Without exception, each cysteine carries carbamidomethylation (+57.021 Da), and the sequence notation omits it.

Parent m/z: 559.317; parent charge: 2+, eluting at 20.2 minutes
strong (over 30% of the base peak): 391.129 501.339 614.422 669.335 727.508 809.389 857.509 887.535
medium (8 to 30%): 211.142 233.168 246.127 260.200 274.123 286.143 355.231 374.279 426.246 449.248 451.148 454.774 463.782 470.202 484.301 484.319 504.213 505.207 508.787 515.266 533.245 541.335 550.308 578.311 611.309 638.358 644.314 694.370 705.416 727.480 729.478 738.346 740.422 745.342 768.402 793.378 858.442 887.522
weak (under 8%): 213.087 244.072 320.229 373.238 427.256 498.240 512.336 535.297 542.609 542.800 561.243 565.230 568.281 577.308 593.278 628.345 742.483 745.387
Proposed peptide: TECIIQLLK, 0.99
Mods: only the fixed ones | Cleavages seen: 7 of 8 | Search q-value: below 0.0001 | Protein's organism: Saccharomyces cerevisiae | Neutral mass: 1116.619 Da | Order not shown by the fragments: L8-K9
Interpreted peaks: b2-H2O = 213.087, y2 = 260.200, b3 = 391.129, y4-NH3 = 484.319, y4 = 501.339, b4 = 504.213, y8++ = 508.787, int. CIIQ = 515.266, parent-H2O++ = 550.308, y5 = 614.422, y6 = 727.508, b6 = 745.342, b7 = 858.442, y7 = 887.535

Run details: The sample comes from Saccharomyces cerevisiae. Conditions of this sample: strain: BY4741; material: isolated vacuoles; genotype: vps35 deletion; time: stationary phase. Digestion was done with trypsin. Mass spectrometer: timsTOF Pro.